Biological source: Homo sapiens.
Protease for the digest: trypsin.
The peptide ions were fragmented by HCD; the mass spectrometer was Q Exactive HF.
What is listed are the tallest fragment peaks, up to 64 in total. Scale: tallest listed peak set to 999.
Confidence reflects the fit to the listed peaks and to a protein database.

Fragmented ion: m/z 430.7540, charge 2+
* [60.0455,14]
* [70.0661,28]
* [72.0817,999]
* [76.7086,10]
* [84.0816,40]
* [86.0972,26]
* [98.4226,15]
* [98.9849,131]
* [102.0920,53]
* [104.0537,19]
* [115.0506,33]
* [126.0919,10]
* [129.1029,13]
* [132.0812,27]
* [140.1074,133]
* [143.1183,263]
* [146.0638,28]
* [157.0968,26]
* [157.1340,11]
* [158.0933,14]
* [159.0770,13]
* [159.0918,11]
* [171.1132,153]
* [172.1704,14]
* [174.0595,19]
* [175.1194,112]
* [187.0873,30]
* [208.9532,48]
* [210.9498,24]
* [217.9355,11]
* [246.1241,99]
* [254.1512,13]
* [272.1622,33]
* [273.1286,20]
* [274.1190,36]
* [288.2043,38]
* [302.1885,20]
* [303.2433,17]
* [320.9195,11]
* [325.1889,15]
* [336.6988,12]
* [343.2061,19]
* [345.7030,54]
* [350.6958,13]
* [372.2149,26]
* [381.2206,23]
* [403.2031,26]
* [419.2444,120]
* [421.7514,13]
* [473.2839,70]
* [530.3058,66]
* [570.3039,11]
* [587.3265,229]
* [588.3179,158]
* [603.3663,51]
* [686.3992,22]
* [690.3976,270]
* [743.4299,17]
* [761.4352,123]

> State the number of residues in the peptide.
7 residues long.

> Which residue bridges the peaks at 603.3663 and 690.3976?
The gap comes to 87.0313. The residue that fits is serine (S), residue mass 87.0320.

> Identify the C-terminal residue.
Residue: arginine (R).

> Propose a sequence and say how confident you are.
VASK[+56.0262]MLR
Match probability: 90%
Other candidates: none in contention

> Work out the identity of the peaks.
60.0455 imm S, 72.0817 imm V, 86.0972 imm L/I, 104.0537 imm M, 143.1183 a(2), 158.0933 y(1)-NH3, 159.0770 int. AS, 171.1132 b(2), 175.1194 y(1), 254.1512 int. SK[+56.0262]-H2O, 272.1622 int. SK[+56.0262], 288.2043 y(2), 302.1885 y(4)++, 336.6988 y(5)-H2O++, 345.7030 y(5)++, 372.2149 y(6)-H2O++, 381.2206 y(6)++, 403.2031 int. SK[+56.0262]M, 419.2444 y(3), 421.7514 precursor-H2O++, 603.3663 y(4), 690.3976 y(5), 743.4299 y(6)-H2O, 761.4352 y(6)